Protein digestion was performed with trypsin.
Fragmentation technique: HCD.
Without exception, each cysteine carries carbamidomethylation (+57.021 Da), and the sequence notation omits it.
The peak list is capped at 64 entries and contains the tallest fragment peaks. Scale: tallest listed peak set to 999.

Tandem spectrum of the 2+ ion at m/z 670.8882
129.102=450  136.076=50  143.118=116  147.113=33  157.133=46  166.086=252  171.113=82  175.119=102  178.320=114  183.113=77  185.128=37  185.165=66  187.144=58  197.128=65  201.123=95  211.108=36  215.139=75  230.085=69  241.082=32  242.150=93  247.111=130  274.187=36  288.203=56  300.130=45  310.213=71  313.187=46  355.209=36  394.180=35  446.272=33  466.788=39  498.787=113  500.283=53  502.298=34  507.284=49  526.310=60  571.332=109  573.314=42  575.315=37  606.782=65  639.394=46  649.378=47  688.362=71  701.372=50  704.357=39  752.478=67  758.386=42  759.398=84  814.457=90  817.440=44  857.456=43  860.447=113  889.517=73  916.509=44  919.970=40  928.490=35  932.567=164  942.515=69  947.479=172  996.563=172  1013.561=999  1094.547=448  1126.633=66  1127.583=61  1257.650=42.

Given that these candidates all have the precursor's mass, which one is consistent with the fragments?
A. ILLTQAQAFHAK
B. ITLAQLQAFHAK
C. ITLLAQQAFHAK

Answer: B
Count the b and y ions that match: 4 for A, 10 for B and 8 for C.

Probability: 0.99
Ion assignments: y1 +K 147.113; y3 +HA 355.209; y5 +AF 573.314; y6 +Q 701.372; y7 +L 814.457; y8 +Q 942.515; y9 +A 1013.561; y9(2+) 507.284; y10 +L 1126.633; b2 +IT 215.139; y1-18 129.102; y2-17 201.123; b2-18 197.128; b3-18 310.213; a2 187.144; int(LAQ) 313.187